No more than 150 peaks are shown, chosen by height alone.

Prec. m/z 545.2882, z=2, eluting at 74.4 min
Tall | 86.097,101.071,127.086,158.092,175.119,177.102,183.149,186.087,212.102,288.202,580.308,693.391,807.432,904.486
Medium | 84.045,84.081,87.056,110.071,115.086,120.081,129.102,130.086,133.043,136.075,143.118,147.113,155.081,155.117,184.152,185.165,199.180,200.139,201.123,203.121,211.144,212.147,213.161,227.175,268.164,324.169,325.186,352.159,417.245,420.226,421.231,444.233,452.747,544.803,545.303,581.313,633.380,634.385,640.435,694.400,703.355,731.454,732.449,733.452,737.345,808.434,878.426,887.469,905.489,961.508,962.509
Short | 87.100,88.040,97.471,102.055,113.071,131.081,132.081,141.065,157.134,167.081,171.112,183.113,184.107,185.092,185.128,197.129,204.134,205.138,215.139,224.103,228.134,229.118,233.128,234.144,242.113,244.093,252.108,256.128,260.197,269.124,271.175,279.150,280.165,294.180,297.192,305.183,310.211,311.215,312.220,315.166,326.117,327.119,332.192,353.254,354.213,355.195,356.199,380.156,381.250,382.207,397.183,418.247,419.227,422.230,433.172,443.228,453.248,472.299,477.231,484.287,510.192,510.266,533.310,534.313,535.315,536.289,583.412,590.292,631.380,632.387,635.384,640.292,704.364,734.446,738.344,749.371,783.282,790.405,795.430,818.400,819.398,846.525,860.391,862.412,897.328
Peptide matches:
  [+57.0215]-AGPNIYELR (90%)
PTMs: carbamidomethylation on the N-terminus | Error: +0.4 ppm | Intensity explained: 47% | Backbone bonds with an ion: 8 of 8 | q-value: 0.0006 | Protein: Protein NipSnap homolog 1 (Nipsnap1, O55125) | Protein positions: 180-188 | Precursor neutral mass: 1088.562 Da
Explained peaks: 101.071: a1; 86.097: immonium L/I; 580.308: y4; 904.486: y7; 288.202: y2; 127.086: internal-GP-CO; 186.087: b2; 158.092: a2; 212.102: internal-PN; 807.432: y6; 175.119: y1; 693.391: y5; 905.489: y7+i; 961.508: y8; 417.245: y3; 452.747: y7(2+); 136.075: immonium Y; 87.056: immonium N; 444.233: y7-NH3(2+); 808.434: y6+i; 581.313: y4+i; 962.509: y8+i; 200.139: internal-NI-CO; 155.081: internal-GP; 325.186: internal-PNI; 84.045: immonium E-H2O; 694.400: y5+i; 790.405: y6-NH3; 184.107: internal-PN-CO; 102.055: immonium E; 87.100: immonium L/I+i; 269.124: internal-GPN; 380.156: b4-NH3; 453.248: y7(2+)+i; 397.183: b4; 228.134: internal-NI; 510.266: b5; 418.247: y3+i; 382.207: internal-GPNI; 271.175: y2-NH3

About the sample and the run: This one is from Mus musculus. Recorded for this sample: genotype: wild type. Proteolysis: trypsin. These are HCD spectra acquired on Q Exactive Plus.